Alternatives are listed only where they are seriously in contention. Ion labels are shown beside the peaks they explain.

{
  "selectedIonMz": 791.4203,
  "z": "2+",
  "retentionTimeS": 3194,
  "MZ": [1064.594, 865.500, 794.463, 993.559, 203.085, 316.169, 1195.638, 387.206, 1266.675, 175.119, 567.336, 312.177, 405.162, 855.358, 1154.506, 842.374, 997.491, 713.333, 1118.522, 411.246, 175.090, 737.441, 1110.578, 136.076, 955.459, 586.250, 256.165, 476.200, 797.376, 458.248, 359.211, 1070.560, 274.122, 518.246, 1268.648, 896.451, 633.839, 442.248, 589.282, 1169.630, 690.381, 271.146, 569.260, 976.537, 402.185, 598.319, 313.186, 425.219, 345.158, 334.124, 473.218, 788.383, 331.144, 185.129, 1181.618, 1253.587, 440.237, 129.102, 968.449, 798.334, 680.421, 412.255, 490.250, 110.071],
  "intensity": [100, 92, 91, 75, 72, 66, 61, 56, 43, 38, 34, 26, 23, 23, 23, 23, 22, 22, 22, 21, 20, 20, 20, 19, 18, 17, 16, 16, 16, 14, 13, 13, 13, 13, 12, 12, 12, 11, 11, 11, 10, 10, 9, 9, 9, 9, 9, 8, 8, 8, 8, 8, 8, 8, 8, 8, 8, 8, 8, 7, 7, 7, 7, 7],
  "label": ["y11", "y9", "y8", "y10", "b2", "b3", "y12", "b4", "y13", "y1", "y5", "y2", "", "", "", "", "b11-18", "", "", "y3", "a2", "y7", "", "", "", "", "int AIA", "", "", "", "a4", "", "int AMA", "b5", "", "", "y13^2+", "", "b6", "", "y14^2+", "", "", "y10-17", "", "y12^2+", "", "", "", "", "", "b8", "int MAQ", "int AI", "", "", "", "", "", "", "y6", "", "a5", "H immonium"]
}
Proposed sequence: MAIAMAQAGGIGVVHR [confident]
Monoisotopic mass: 1580.8279 Da
Backbone bonds with an ion: 13 of 15
Source protein: Inosine-5'-monophosphate dehydrogenase (guaB, A1AZL0)
Location: 55-70
Precursor neutral mass: 1580.826 Da
Probable second peptide in the scan: DRADGAPDGIADVYLEGTDQHR (3+, m/z 791.03): y3 440.237, y6 713.333, b8 798.334, y7 842.374, b9 855.358, y8 955.459, b10 968.449, y9 1118.522, b12 1154.506

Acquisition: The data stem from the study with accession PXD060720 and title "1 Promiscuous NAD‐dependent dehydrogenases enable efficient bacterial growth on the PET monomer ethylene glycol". The sample originates from Paracoccus denitrificans SD1. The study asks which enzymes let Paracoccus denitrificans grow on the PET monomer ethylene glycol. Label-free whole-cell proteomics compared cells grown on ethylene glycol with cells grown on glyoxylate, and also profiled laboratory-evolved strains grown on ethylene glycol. Sample conditions: material: cells. The digesting enzyme was trypsin. MS2 spectra: HCD, acquired on Orbitrap Exploris 480.